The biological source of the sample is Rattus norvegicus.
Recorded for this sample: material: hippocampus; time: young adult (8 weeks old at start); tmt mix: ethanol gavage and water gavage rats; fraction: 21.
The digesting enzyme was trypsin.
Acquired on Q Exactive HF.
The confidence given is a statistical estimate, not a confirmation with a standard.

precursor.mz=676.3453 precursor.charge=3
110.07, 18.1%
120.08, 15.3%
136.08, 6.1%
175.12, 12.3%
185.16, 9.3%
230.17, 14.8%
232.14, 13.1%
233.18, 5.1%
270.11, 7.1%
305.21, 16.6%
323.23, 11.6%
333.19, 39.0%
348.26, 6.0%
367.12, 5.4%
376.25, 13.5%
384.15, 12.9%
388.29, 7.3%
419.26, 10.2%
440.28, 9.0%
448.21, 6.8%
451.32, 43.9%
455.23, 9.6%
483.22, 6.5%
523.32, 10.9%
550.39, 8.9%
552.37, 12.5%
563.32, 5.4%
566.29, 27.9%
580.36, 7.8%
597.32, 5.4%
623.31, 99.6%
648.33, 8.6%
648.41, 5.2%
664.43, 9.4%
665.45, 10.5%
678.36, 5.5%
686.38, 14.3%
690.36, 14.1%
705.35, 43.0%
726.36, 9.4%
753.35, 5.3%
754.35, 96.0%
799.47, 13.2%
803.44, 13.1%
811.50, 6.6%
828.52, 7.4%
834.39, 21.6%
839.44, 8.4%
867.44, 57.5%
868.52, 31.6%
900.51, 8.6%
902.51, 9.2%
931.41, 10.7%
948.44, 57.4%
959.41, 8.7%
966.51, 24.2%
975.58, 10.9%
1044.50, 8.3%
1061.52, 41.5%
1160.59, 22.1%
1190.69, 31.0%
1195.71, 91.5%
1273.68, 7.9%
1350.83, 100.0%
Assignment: [TMTpro]-NM[Oxidation]GMIVINEGSLDGTR, very strong, 99%
Molecular formula: C77[13C]7H144N22[15N]2O29S2; Calculated mass: 2026.0148 Da; Precursor mass error: -0.4 ppm; Backbone bonds with an ion: 13 of 15; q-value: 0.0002; Organism: Rattus norvegicus; Observed mass: 2026.014 Da; Residues the ladder does not order: S11-L12, G14-T15
Marked peaks: 175.12 (y(1)), 305.21 (whole tag), 333.19 (y(3)), 419.26 (b(1)), 448.21 (y(4)), 566.29 (b(2)), 623.31 (b(3)), 648.33 (y(6)), 690.36 (b(4)-CH4SO), 705.35 (y(7)), 726.36 (a(4)), 754.35 (b(4)), 803.44 (b(5)-CH4SO), 834.39 (y(8)), 839.44 (a(5)), 867.44 (b(5)), 902.51 (b(6)-CH4SO), 931.41 (y(9)-NH3), 948.44 (y(9)), 966.51 (b(6)), 1044.50 (y(10)-NH3), 1061.52 (y(10)), 1160.59 (y(11)), 1273.68 (y(12))